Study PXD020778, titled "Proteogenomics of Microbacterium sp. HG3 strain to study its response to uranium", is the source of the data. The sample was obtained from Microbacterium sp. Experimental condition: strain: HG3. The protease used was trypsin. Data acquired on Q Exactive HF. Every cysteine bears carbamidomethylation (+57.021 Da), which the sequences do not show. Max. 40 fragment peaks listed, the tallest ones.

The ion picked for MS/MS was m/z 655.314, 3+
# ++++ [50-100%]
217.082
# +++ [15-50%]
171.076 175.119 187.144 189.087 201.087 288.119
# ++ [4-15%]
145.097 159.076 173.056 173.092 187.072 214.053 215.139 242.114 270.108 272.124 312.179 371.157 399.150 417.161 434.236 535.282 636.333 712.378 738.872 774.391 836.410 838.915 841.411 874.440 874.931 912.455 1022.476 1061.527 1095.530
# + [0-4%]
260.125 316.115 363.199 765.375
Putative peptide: TDAEAGQLRADAETTASTR
Probability correct: 99%
Other contenders: -
Modifications: none
Formula: C77H130N26O34
Share of listed intensity explained: 72%
Backbone bonds with an ion: 12 of 18
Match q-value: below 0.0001
Residues the ladder does not order: T1-D2, G6-R9, A10-D11, S17-T18
Fragment assignments: b2 = 217.082; a2 = 189.087; b3 = 288.119; AE internal = 201.087; y1 = 175.119; y8 = 836.410; y6 = 636.333; y15^2 = 774.391; TA-CO internal = 145.097; TA internal = 173.092; y17^2 = 874.440; b3-H2O = 270.108; b4 = 417.161; y16^2 = 838.915; y4 = 434.236; DA internal = 187.072; y14^2 = 738.872; AEA internal = 272.124; y5 = 535.282; AS internal = 159.076; b4-H2O = 399.150; y10 = 1022.476; y3 = 363.199; y7 = 765.375; a3 = 260.125; DAE internal = 316.115